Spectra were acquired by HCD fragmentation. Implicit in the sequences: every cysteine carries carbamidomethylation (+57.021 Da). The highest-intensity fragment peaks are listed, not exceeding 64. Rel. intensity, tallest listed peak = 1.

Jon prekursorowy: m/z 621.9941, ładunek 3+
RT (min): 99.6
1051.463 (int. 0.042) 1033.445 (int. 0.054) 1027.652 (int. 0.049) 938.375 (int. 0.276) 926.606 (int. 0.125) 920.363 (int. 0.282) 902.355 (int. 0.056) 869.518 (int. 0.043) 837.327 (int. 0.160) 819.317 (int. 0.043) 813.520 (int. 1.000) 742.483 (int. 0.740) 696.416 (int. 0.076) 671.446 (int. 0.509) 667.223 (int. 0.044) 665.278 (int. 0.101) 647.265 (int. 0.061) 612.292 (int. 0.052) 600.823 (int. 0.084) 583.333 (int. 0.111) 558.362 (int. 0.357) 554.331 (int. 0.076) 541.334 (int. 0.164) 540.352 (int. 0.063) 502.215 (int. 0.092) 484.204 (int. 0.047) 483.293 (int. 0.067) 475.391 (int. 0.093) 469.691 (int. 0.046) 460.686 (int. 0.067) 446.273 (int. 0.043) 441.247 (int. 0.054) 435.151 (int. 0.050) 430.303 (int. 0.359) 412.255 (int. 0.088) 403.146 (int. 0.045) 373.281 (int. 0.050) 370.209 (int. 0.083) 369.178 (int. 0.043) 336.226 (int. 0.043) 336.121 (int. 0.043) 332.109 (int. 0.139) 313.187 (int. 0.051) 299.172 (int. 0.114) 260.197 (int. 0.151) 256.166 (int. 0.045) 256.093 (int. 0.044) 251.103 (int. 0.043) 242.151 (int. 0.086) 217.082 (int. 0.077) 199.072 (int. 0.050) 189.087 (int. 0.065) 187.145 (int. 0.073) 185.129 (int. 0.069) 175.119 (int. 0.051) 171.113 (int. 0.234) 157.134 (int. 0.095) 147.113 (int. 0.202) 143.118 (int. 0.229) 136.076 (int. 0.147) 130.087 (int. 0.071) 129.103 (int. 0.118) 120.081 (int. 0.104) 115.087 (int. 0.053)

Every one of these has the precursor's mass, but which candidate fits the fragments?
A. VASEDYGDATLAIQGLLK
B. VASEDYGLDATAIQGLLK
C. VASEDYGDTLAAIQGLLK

C fits best. Matched b and y ions per candidate: 14 for A, 12 for B and 18 for C.

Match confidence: 99%
Matched peaks: y1-H2O at 129.10, y1-NH3 at 130.09, imm Y at 136.08, a2 at 143.12, y1 at 147.11, int(LA-CO) at 157.13, b2 at 171.11, int(LA) at 185.13, y3++ at 187.15, int(SE-CO) at 189.09, int(SE-H2O) at 199.07, int(SE) at 217.08, int(IQ) at 242.15, int(LAA) at 256.17, y2 at 260.20, int(IQG) at 299.17, int(AIQ) at 313.19, int(SED) at 332.11, int(DYG) at 336.12, y6++ at 336.23, b4-H2O at 369.18, int(AIQG) at 370.21, y3 at 373.28, int(ASED) at 403.15, int(IQGL) at 412.26, y4 at 430.30, b5-H2O at 484.20, b5 at 502.22, y5-NH3 at 541.33, y5 at 558.36, b6-H2O at 647.27, b6 at 665.28, y6 at 671.45, y7 at 742.48, y8 at 813.52, b8-H2O at 819.32, b8 at 837.33, b9-H2O at 920.36, y9 at 926.61, b9 at 938.38, y10 at 1027.65, b10-H2O at 1033.45, b10 at 1051.46